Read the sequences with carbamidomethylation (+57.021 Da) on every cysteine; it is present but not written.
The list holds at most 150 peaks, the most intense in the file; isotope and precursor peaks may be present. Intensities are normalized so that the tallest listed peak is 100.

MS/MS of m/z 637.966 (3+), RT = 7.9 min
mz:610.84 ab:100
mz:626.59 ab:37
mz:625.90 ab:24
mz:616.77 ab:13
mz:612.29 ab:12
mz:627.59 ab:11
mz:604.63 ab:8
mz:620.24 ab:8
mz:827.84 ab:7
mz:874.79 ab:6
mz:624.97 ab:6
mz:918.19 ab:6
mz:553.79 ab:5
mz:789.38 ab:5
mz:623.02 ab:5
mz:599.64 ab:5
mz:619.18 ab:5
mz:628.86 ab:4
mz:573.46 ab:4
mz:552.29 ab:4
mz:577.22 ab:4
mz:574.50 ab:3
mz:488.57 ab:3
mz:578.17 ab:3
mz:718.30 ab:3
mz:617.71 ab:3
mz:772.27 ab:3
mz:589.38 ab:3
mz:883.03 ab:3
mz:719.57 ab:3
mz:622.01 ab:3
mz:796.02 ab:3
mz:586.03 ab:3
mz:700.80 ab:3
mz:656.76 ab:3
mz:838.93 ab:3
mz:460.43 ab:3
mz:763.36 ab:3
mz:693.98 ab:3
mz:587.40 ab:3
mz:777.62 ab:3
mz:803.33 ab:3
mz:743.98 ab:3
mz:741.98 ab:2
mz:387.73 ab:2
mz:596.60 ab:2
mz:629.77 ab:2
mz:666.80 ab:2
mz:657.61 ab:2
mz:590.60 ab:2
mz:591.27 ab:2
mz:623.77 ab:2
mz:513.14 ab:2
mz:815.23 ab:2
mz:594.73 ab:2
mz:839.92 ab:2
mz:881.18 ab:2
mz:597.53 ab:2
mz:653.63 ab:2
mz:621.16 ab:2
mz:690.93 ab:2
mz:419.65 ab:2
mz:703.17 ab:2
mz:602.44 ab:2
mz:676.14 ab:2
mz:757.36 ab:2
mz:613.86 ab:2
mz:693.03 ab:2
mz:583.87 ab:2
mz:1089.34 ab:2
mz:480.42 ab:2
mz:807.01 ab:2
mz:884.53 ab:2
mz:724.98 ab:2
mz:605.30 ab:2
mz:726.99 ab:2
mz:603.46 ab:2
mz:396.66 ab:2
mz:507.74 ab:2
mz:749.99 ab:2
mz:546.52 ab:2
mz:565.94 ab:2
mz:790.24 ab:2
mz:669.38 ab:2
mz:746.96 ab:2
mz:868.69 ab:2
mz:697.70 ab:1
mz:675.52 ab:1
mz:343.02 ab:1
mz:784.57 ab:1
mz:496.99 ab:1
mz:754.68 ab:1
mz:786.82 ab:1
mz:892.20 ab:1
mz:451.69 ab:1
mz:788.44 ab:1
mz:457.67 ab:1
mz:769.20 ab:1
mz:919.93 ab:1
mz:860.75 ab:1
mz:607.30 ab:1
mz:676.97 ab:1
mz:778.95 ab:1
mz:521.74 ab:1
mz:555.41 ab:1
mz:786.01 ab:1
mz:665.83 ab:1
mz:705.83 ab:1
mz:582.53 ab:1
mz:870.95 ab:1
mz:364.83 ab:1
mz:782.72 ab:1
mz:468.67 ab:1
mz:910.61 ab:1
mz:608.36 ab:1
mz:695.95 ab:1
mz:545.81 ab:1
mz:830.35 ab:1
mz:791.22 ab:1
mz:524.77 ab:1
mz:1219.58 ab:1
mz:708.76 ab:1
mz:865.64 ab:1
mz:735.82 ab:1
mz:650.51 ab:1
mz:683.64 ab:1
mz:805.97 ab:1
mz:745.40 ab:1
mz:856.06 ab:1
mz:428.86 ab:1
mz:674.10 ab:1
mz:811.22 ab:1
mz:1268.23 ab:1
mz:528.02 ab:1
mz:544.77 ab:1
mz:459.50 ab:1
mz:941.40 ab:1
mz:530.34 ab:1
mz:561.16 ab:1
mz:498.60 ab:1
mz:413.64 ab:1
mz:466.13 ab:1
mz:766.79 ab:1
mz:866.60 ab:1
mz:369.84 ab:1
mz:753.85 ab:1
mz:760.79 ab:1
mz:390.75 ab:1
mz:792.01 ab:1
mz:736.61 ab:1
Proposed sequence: QEM[Oxidation]KEM[Oxidation]QGENESLKAK
Estimated confidence: 99%
Modified residues: oxidation on M3 and oxidation on M6; Chemical formula: C76H130N22O31S2; Calculated mass: 1910.8714 Da; Protein's organism: Trichococcus patagoniensis; Order taken from the database: Q1-E5, M6-E9, N10-K16
Fragment assignments:
789.38,y7
625.90,y11²⁺
616.77,y11-H2O²⁺
790.24,y7 M+1

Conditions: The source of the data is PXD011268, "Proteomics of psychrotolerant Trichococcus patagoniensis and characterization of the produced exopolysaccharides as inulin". Biological source: Trichococcus patagoniensis. Sample details: strain: DSM 18806T; material: cells; treatment: growth at 30 °C; extract: French press lysate, in-gel tryptic digest; fraction: gel slice a. The proteins were cleaved with trypsin. Spectra from LTQ Orbitrap, fragmentation method CID. Fragments were measured at unit resolution, so match them within 0.5 m/z.